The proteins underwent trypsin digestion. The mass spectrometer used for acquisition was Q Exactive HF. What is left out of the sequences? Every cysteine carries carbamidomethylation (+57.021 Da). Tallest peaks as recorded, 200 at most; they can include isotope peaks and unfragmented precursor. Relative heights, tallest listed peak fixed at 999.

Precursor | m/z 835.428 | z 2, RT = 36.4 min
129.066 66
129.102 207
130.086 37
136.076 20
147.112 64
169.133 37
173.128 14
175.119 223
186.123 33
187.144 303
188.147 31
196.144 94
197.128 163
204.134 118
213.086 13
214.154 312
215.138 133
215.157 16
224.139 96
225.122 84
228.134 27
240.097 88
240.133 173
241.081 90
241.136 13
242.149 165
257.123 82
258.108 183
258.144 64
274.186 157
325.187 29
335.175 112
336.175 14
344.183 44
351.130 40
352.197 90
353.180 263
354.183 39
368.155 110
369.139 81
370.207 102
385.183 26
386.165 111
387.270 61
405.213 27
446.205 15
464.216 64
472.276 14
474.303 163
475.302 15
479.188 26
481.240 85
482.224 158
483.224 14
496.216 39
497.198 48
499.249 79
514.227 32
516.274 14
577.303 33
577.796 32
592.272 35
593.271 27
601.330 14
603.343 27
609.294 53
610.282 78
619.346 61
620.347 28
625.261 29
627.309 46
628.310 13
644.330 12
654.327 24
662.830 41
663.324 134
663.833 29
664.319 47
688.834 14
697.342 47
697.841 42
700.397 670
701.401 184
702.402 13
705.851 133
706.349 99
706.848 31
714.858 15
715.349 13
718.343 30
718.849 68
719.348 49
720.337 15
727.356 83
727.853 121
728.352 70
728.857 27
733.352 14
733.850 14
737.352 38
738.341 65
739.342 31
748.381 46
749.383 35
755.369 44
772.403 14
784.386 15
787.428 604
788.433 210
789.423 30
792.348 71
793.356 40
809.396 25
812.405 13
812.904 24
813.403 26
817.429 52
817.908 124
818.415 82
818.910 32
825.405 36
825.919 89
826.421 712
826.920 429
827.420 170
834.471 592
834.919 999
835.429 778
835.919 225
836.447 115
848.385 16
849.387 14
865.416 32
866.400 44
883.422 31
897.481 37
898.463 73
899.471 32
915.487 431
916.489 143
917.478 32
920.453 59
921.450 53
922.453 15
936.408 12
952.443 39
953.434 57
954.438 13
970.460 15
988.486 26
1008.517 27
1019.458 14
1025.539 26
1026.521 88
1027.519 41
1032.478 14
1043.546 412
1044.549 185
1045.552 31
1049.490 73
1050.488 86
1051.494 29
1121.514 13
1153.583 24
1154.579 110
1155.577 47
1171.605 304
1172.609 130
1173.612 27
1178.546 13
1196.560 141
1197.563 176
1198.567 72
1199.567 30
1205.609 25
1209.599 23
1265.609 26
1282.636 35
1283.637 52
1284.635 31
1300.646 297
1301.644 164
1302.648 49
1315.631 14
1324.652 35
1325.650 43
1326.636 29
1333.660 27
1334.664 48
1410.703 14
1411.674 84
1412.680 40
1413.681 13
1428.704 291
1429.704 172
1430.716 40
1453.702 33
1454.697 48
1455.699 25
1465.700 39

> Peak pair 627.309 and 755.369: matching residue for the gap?
The gap comes to 128.060. The residue that fits is glutamine (Q), residue mass 128.059.

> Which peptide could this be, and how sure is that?
#1 QIQEQQQSPESIVR, 99%

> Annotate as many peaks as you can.
835.43: precursor++
826.42: precursor-H2O++
700.40: y6
787.43: y7
915.49: y8
826.92: precursor-H2O++ isotope
1043.55: y9
214.15: a2
1171.61: y10
1300.65: y11
1428.70: y12
353.18: b3-NH3
175.12: y1
788.43: y7 isotope
1044.55: y9 isotope
701.40: y6 isotope
258.11: int QE
1197.56: b10 isotope
1429.70: y12 isotope
827.42: precursor-H2O++ 2nd isotope
242.15: b2
1301.64: y11 isotope
474.30: y4
482.22: b4-NH3
274.19: y2
916.49: y8 isotope
1196.56: b10
705.85: y12-H2O++
1172.61: y10 isotope
386.17: int QEQ
368.16: int QEQ-H2O
1154.58: y10-NH3
370.21: b3
706.35: y12-H2O++ isotope
224.14: b2-H2O
352.20: b3-H2O
240.10: int QE-H2O
1026.52: y9-NH3
1050.49: b9-NH3
481.24: b4-H2O
225.12: b2-NH3
1411.67: y12-NH3
257.12: int QQ
499.25: b4
610.28: b5-NH3
1049.49: b9-H2O
898.46: y8-NH3
1198.57: b10 2nd isotope
738.34: b6-NH3
387.27: y3
953.43: b8-NH3
609.29: b5-H2O
1283.64: y11-H2O isotope
1302.65: y11 2nd isotope
1155.58: y10-NH3 isotope
627.31: b5
866.40: b7-NH3
755.37: b6
1027.52: y9-NH3 isotope
1412.68: y12-NH3 isotope
1430.72: y12 2nd isotope
354.18: b3-NH3 isotope
952.44: b8-H2O
737.35: b6-H2O
897.48: y8-H2O
1282.64: y11-H2O
577.30: y10-H2O++
514.23: int QEQQ
577.80: y10-NH3++
899.47: y8-NH3 isotope
865.42: b7-H2O
1045.55: y9 2nd isotope
739.34: b6-NH3 isotope
883.42: b7
706.85: y12-H2O++ 2nd isotope
1284.64: y11-H2O 2nd isotope
1199.57: b10 3rd isotope
1051.49: b9-NH3 isotope
603.34: y5
1173.61: y10 2nd isotope
1025.54: y9-H2O
385.18: int QQQ
1153.58: y10-H2O
215.16: a2 isotope
475.30: y4 isotope
714.86: y12++
970.46: b8
1410.70: y12-H2O
483.22: b4-NH3 isotope
628.31: b5 isotope
1178.55: b10-H2O
1413.68: y12-NH3 2nd isotope
954.44: b8-NH3 isotope
702.40: y6 2nd isotope
Likely also present: TIEKFEKEAQEMGK, 2+, precursor 834.42. Ions: y1 147.11, y2 204.13, b2 215.14, y3 335.18, b3 344.18, y4 464.22, b4 472.28, y5 592.27, b5 619.35, b6 748.38, y8 920.45, y11 1324.65, b11 1333.66, y12 1453.70